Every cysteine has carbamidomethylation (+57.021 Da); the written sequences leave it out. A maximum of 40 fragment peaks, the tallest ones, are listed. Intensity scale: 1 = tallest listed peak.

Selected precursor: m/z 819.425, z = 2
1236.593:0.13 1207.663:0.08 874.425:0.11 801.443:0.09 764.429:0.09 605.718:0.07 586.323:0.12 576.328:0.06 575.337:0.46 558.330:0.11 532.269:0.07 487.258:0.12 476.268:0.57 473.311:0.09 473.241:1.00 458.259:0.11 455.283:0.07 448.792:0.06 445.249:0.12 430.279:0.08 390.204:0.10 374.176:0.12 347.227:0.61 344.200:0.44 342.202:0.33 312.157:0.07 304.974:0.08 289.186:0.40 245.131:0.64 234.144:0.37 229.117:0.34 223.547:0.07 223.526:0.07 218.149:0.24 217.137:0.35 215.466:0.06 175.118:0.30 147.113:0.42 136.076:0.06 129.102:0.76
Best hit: KNSTTDQVYQAIAAK
Confidence: high, 99%
Chemical formula: C70H116N20O25
Calculated monoisotopic mass: 1636.8420 Da
Matched intensity: 25%
Source protein: Sorting nexin-27 (Snx27, Q3UHD6)
Identified fragments: 147.113 is y1 | 218.149 is y2 | 289.186 is y3 | 473.311 is y5 | 764.429 is y7 | 532.269 is b5 | 874.425 is b8 | 1236.593 is b11 | 129.102 is y1-H2O | 136.076 is immonium Y

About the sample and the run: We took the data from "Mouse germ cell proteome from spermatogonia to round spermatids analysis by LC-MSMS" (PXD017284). Source species: Mus musculus. The sample: material: male germ cells; fraction: fraction 3. Enzymatic digestion was performed using trypsin. Tandem mass spectra were obtained on Q Exactive HF by means of HCD fragmentation.